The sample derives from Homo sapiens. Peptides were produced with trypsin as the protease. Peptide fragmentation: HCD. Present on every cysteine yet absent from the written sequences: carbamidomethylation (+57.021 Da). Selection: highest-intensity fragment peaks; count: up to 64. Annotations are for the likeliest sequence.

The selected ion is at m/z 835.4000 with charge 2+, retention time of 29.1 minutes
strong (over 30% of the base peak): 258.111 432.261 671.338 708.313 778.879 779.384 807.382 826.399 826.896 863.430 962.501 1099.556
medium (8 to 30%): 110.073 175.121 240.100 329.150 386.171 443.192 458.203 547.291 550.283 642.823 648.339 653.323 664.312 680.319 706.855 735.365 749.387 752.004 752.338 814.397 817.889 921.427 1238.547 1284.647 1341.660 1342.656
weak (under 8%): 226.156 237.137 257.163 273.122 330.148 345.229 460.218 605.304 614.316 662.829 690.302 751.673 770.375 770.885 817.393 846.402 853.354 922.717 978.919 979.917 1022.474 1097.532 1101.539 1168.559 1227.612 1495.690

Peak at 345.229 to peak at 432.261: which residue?
The spacing comes out at 87.032. That corresponds to serine (S), residue mass 87.032.

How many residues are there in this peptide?
It has 17 residues.

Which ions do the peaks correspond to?
y(1) 175.121
y(3) 345.229
y(4) 432.261
y(5) 547.291
y(6) 648.339
y(7) 749.387
y(8) 863.430
y(9) 962.501
y(10) 1099.556
y(10)²⁺ 550.283
y(11) 1227.612
y(11)²⁺ 614.316
y(12) 1284.647
y(12)²⁺ 642.823
y(13) 1341.660
y(13)²⁺ 671.338
y(14)²⁺ 706.855
y(15)²⁺ 735.365
y(16)²⁺ 778.879
b(3) 258.111
b(4) 329.150
b(5) 386.171
b(6) 443.192
b(8) 708.313
b(9) 807.382
b(10) 921.427
b(11) 1022.474
b(13) 1238.547
b(16) 1495.690
y(2)-NH3 257.163
y(8)-NH3 846.402
y(11)-H2O²⁺ 605.304
y(13)-NH3²⁺ 662.829
y(16)-NH3²⁺ 770.375
b(3)-H2O 240.100
b(8)-H2O 690.302
a(8) 680.319
a(9) 779.384
p-H2O²⁺ 826.399
p-NH3²⁺ 826.896
int HV 237.137
int SGAG 273.122
imm. H 110.073
y(13)+i 1342.656

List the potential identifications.
(+42.01)-ASGAGGQHVNTTDSAVR
Confidence: confident

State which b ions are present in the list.
b3, b4, b5, b6, b8, b9, b10, b11, b13 and b16.

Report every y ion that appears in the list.
y1, y3, y4, y5, y6, y7, y8, y9, y10, y11, y12, y13, y14, y15 and y16.

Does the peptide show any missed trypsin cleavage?
Missed sites: 0.